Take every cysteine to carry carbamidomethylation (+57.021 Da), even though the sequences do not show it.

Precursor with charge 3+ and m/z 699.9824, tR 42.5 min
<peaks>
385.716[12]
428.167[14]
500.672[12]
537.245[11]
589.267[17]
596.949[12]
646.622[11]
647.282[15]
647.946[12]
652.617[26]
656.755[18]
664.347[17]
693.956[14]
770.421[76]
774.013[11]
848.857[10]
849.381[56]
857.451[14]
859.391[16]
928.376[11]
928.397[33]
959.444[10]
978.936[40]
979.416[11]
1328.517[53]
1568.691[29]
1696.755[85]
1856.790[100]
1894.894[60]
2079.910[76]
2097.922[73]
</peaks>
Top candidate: AAVCGACHGADGNSPAPNFPK (0.90)
Elemental formula: C87H132N28O29S2; Monoisotopic mass: 2096.9156 Da; Precursor mass error: +4.6 ppm; Precursor neutral mass: 2096.925 Da; Order not shown by the fragments: A1-V3, G5-A6, C7-N13, P15-K21
Peak assignments: 770.421 is y7 | 385.716 is y7^2 | 857.451 is y8 +S | 1568.691 is y15 | 1696.755 is y17 +GA | 1856.790 is y18 +C | 1328.517 is b14 | 2097.922 is parent

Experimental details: The peptides result from digestion with trypsin. The experiment used timsTOF HT as its mass spectrometer.